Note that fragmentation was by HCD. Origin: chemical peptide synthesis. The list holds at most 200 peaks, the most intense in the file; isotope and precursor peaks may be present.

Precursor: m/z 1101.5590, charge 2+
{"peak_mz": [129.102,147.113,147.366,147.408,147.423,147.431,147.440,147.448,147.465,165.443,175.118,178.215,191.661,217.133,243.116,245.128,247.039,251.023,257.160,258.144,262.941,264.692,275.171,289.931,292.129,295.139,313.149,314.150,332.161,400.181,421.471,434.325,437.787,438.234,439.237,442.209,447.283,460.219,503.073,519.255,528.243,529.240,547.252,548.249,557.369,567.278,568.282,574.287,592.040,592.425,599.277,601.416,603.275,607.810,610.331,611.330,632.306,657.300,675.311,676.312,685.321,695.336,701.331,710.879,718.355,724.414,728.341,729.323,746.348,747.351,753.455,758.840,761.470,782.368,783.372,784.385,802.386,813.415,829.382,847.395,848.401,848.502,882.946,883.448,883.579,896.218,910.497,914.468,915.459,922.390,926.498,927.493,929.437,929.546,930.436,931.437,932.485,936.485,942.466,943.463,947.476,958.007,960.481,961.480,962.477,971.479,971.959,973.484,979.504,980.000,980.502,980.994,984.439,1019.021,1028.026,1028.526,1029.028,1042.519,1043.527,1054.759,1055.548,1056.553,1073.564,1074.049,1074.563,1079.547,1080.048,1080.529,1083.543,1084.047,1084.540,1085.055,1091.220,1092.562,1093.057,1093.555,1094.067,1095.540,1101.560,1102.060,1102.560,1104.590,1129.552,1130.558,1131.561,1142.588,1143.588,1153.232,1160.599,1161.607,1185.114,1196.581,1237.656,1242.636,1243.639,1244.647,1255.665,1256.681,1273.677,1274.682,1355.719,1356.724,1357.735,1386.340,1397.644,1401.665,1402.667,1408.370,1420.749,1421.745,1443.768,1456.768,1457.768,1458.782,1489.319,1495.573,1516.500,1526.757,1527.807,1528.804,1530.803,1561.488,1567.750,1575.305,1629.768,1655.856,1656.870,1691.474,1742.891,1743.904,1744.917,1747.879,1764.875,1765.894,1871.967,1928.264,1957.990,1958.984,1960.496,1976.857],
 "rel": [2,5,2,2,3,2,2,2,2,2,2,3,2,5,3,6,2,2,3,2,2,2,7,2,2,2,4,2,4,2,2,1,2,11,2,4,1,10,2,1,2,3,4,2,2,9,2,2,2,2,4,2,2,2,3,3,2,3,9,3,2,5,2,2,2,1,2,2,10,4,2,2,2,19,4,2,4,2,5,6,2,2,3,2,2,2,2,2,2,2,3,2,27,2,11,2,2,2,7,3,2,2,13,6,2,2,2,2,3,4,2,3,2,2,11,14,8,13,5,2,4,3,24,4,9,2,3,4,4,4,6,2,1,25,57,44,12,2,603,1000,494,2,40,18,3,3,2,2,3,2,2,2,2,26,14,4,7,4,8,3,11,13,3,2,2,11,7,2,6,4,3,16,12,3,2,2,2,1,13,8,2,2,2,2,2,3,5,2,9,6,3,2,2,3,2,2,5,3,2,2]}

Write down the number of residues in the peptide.
The peptide has 19 residues.

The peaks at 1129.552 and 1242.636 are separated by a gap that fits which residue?
The gap equals 113.084 and corresponds to leucine or isoleucine (L/I), which has a residue mass of 113.084.

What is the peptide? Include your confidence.
FPSQSQATLLSIFSQEYQK, probability 99%

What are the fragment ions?
y1+ +K 147.113
y2+ +Q 275.171
y3+ +Y 438.234
y4+ +E 567.278
y5+ +Q 695.336
y6+ +S 782.368
y7+ +F 929.437
y8+ +I 1042.519
y9+ +S 1129.552
y10+ +L 1242.636
y11+ +L 1355.719
y12+ +T 1456.768
y13+ +A 1527.807
y14+ +Q 1655.856
y15+ +S 1742.891
y17+ +SQ 1957.990
y17++ 979.504
y18++ +P 1028.026
b2+ +FP 245.128
b3+ +S 332.161
b4+ +Q 460.219
b5+ +S 547.252
b6+ +Q 675.311
b7+ +A 746.348
b8+ +T 847.395
b9+ +L 960.481
b10+ +L 1073.564
b11+ +S 1160.599
b12+ +I 1273.677
b13+ +F 1420.749
b16+ +SQE 1764.875
y1-H2O+ 129.102
y2-H2O+ 257.160
y2-NH3+ 258.144
y18-H2O++ 1019.021
b4-H2O+ 442.209
b5-H2O+ 529.240
b6-H2O+ 657.300
b7-H2O+ 728.341
b7-NH3+ 729.323
b8-H2O+ 829.382
b9-H2O+ 942.466
b10-H2O+ 1055.548
b11-H2O+ 1142.588
b12-H2O+ 1255.665
a2+ 217.133
a5+ 519.255
a7+ 718.355
a9+ 932.485
precursor-H2O++ 1092.562
precursor++ 1101.560
YQ internal 292.129
PSQ-H2O internal 295.139
PSQ internal 313.149
PSQS internal 400.181
PSQSQ internal 528.243
PSQSQA internal 599.277
PSQ internal isotope 314.150
y3+ isotope 439.237
y4+ isotope 568.282
b6+ isotope 676.312
b7+ isotope 747.351
y6+ isotope 783.372
b8+ isotope 848.401
y7+ isotope 930.436
y7+ 2nd isotope 931.437
b9-H2O+ isotope 943.463
b9+ isotope 961.480
b9+ 2nd isotope 962.477
y17++ isotope 980.000
y17++ 2nd isotope 980.502
y18++ isotope 1028.526
y18++ 2nd isotope 1029.028
y8+ isotope 1043.527
b10-H2O+ isotope 1056.553
b10+ isotope 1074.563
precursor-H2O++ isotope 1093.057
precursor-H2O++ 2nd isotope 1093.555
precursor++ isotope 1102.060
precursor++ 2nd isotope 1102.560
y9+ isotope 1130.558
y9+ 2nd isotope 1131.561
b11-H2O+ isotope 1143.588
b11+ isotope 1161.607
y10+ isotope 1243.639
y10+ 2nd isotope 1244.647
b12+ isotope 1274.682
y11+ isotope 1356.724
y11+ 2nd isotope 1357.735
b13+ isotope 1421.745
y12+ isotope 1457.768
y12+ 2nd isotope 1458.782
y13+ isotope 1528.804
y14+ isotope 1656.870
y15+ isotope 1743.904
y15+ 2nd isotope 1744.917
y17+ isotope 1958.984

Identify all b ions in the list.
b2, b3, b4, b5, b6, b7, b8, b9, b10, b11, b12, b13 and b16.